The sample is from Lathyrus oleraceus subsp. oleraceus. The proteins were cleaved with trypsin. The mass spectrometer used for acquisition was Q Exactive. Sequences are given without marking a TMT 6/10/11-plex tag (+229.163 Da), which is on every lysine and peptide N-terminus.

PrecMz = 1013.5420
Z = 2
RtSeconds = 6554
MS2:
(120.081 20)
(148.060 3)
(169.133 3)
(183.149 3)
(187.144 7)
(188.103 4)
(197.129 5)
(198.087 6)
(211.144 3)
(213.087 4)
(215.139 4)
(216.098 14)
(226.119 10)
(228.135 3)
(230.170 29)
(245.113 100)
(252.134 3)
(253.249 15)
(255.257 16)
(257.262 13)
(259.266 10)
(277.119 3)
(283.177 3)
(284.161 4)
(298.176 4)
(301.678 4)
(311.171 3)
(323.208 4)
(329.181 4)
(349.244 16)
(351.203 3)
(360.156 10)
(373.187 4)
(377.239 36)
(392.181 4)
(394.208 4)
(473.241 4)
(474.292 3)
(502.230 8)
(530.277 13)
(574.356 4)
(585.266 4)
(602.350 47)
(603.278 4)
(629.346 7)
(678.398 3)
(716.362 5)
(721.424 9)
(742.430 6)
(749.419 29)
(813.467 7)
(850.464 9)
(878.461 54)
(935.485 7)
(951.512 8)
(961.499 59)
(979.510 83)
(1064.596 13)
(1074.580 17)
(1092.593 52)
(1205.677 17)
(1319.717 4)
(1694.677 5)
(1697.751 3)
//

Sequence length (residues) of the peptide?
Its length is 15 residues.

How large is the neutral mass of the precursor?
2025.069 Da, found by subtracting 1.00728 from the m/z and multiplying the difference by 2.

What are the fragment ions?
imm(F) (120.081), y(1) (148.060), internal-TL-28 (187.144), internal-NT-28 (188.103), internal-TL-18 (197.129), internal-NT-18 (198.087), internal-TL (215.139), internal-NT (216.098), internal-PQ (226.119), internal-IN (228.135), tag ion (230.170), y(2) (245.113), internal-FE (277.119), internal-INT-18 (311.171), internal-INT (329.181), a(1) (349.244), internal-PQF (373.187), b(1) (377.239), y(3) (392.181), b(2) (474.292), internal-PQFE (502.230), a(3) (574.356), b(3) (602.350), internal-PQFET (603.278), internal-PQFETL (716.362), a(4) (721.424), b(4) (749.419), a(5) (850.464), b(5) (878.461), a(6) (951.512), b(6)-18 (961.499), b(6) (979.510), a(7) (1064.596), b(7)-18 (1074.580), b(7) (1092.593), b(8) (1205.677), b(9) (1319.717)

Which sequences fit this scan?
1) FPQFETLINTLTFPE (prob. 99%)

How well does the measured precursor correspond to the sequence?
theoretical_mz=1013.5404; error=+1.6 ppm.

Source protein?
DUF985 domain-containing protein (KIW84_040664, A0A9D4X603, Pisum sativum), residues 175 to 189.

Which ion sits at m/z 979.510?
m/z 979.510 represents b(6), namely the first 6 residues (FPQFET), charge 1+.

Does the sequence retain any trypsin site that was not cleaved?
Zero missed sites.